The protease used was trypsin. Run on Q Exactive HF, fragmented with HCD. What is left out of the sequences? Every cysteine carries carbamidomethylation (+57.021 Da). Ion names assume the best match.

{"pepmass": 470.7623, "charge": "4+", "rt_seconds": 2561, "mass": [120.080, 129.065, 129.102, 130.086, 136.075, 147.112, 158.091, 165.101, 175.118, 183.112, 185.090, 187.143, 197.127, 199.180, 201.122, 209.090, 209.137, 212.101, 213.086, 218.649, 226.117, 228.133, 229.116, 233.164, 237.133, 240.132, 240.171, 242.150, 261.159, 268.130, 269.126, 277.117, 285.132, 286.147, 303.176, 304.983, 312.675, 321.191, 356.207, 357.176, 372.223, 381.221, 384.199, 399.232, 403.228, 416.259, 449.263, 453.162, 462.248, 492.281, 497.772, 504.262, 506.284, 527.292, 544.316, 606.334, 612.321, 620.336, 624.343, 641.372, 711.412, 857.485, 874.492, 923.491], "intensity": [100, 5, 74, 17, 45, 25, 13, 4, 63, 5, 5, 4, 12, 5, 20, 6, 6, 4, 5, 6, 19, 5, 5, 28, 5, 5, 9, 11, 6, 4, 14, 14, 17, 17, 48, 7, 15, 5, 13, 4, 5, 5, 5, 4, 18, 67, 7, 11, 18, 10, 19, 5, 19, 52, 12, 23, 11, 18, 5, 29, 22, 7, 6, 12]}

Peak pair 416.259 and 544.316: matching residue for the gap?
The separation is 128.057, consistent with glutamine (Q) at residue mass 128.059.

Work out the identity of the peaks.
120.080 -> imm(F) | 129.102 -> b2^2 | 416.259 -> y3 | 175.118 -> y1 | 527.292 -> y4-NH3 | 303.176 -> y2 | 641.372 -> y5 | 201.122 -> internal-EV-CO | 497.772 -> b8-NH3^2 | 226.117 -> internal-PQ | 506.284 -> b8^2 | 620.336 -> b10^2 | 286.147 -> y2-NH3 | 285.132 -> internal-FH | 312.675 -> y5-NH3^2 | 158.091 -> y1-NH3 | 544.316 -> y4 | 242.150 -> internal-QL | 240.171 -> b2-NH3 | 857.485 -> b7-NH3 | 209.137 -> internal-HV-CO | 874.492 -> b7 | 624.343 -> y5-NH3 | 229.116 -> internal-EV | 237.133 -> internal-HV | 504.262 -> y12^3 | 321.191 -> y5^2 | 384.199 -> internal-VFH | 399.232 -> y3-NH3

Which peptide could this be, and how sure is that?
KKIEEVFHVEPQLQR
Posterior probability: 0.99

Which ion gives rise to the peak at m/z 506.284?
m/z 506.284: b8^2, the first 8 residues (KKIEEVFH), charge 2+.

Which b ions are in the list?
b2, b7, b8 and b10.

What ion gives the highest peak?
m/z 120.080, ion imm(F), the immonium ion of phenylalanine.

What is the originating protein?
E3 ubiquitin-protein ligase UHRF1 (Uhrf1, Q8VDF2), residues 30 to 44.